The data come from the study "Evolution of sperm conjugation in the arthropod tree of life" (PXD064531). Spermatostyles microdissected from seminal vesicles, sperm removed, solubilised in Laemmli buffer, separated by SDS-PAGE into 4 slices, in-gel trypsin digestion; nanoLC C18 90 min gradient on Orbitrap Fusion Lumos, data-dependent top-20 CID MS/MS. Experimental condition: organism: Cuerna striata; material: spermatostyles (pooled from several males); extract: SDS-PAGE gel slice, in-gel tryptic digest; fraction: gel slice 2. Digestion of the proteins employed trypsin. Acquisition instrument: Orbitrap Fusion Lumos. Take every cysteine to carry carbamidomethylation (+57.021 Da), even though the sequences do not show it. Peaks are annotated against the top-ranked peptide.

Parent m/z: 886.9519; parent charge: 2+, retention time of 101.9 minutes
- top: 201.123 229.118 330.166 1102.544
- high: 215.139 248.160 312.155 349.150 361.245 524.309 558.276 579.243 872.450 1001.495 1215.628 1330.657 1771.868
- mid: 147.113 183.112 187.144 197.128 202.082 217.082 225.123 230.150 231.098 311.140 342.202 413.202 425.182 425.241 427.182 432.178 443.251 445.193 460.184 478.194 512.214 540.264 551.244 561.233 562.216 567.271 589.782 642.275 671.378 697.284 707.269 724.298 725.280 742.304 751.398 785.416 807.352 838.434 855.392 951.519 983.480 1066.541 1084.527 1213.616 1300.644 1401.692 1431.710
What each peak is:
147.113,y1+
187.144,int. LT-CO
197.128,int. LT-H2O
201.123,a2+
202.082,int. SN
215.139,int. LT
217.082,int. TD
229.118,b2+
230.150,y2-H2O+
231.098,int. TE
248.160,y2+
311.140,int. FY
312.155,int. DLT-H2O
330.166,int. DLT
342.202,b3+
349.150,int. SNF
361.245,y3+
425.182,int. NFY
425.241,b4-H2O+
443.251,b4+
445.193,int. DLTD
478.194,int. ESNF
512.214,int. SNFY
524.309,y4+
540.264,b5-H2O+
558.276,b5+
671.378,y5+
785.416,y6+
872.450,y7+
983.480,y8-H2O+
1001.495,y8+
1084.527,b10-H2O+
1215.628,y10+
1330.657,y11+
1431.710,y12+
Matches:
#1 LDLTDITESNFYITK: 99%
Modifications: none
Elemental formula: C80H125N17O28
Theoretical neutral mass: 1771.8880 Da
Bond coverage: 12 of 14
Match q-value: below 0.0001
Residues whose order the peaks leave open: L1-D2, I6-T7